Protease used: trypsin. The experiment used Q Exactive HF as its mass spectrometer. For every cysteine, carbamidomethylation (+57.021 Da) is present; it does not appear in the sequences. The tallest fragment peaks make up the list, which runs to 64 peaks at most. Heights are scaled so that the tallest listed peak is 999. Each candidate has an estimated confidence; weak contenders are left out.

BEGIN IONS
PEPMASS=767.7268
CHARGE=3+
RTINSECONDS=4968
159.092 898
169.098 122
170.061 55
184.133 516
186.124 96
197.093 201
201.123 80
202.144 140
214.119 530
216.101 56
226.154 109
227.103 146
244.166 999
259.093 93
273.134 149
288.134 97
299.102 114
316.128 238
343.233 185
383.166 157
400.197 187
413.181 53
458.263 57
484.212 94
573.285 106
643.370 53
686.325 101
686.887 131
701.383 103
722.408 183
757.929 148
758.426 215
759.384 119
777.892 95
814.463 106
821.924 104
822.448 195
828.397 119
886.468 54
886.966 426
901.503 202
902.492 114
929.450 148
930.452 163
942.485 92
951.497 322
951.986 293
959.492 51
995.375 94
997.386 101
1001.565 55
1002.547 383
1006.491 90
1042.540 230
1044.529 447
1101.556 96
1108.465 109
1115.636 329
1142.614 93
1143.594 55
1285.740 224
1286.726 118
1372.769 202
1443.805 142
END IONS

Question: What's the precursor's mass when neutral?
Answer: 2300.159 Da. Working: subtract the proton mass 1.00728 from the m/z, then multiply by 3.

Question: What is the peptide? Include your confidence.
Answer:
  VNWEEEAASGLLTSLKDN[+0.9840]VPK | 0.99

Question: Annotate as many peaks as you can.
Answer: y2 (244.166), y3 (343.233), y4 (458.263), y5 (573.285), y6 (701.383), y7 (814.463), y8 (901.503), y9 (1002.547), y10 (1115.636), y12 (1285.740), y12 2+ (643.370), y13 (1372.769), y13 2+ (686.887), y14 (1443.805), y14 2+ (722.408), y15 2+ (757.929), y16 2+ (822.448), y17 2+ (886.966), y18 2+ (951.497), y19 2+ (1044.529), y20 2+ (1101.556), b2 (214.119), b3 (400.197), y2-H2O (226.154), y18-H2O 2+ (942.485), b2-NH3 (197.093), b3-NH3 (383.166), a2 (186.124), internal SL (201.123), internal EE (259.093), internal WE-CO (288.134), internal WE (316.128), imm(W) (159.092), y15 2+ isotope (758.426)

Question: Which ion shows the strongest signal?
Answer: m/z 244.166: y2, the last 2 residues (PK), charge 1+.

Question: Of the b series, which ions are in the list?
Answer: b2 and b3.

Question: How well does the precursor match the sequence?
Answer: With a calculated m/z of 767.7251, the error comes to +2.2 ppm.